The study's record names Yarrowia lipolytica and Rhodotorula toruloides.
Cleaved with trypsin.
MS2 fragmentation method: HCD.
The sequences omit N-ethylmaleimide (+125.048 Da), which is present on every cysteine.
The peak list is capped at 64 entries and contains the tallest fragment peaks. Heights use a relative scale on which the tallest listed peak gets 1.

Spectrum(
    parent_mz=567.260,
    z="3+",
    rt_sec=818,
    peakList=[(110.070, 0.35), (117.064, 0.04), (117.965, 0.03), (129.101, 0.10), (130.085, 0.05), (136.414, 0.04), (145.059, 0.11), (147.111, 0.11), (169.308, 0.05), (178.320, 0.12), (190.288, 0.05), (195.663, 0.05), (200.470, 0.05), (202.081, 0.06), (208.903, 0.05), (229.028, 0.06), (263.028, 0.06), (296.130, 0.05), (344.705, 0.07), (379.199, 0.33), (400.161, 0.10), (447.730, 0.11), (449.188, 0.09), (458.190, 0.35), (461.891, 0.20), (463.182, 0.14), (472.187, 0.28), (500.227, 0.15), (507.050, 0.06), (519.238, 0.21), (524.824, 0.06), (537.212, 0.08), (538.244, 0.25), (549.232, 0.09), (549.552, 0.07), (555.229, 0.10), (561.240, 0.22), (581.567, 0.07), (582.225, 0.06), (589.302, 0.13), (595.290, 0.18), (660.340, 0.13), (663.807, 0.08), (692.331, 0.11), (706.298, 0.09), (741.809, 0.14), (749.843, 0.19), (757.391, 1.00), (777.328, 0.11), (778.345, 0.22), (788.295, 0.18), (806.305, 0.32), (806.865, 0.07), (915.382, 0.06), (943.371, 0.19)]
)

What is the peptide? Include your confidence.
SGGN(deam)GHASHHPAGWGAAK (98%)

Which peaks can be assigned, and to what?
110.070 Imm-H, 117.064 a2, 129.101 y1-H2O, 130.085 y1-NH3, 145.059 b2, 147.111 y1, 202.081 b3, 296.130 int(HAS), 379.199 y8++, 447.730 y9++, 463.182 b10-H2O++, 472.187 b10++, 500.227 y15+++, 519.238 y16+++, 538.244 y17+++, 582.225 b7, 589.302 y6, 595.290 y12++, 660.340 y7, 692.331 y14++, 706.298 b15++, 741.809 b16++, 749.843 y15++, 757.391 y8, 777.328 b17++, 788.295 b9-H2O, 806.305 b9, 806.865 y17++, 943.371 b10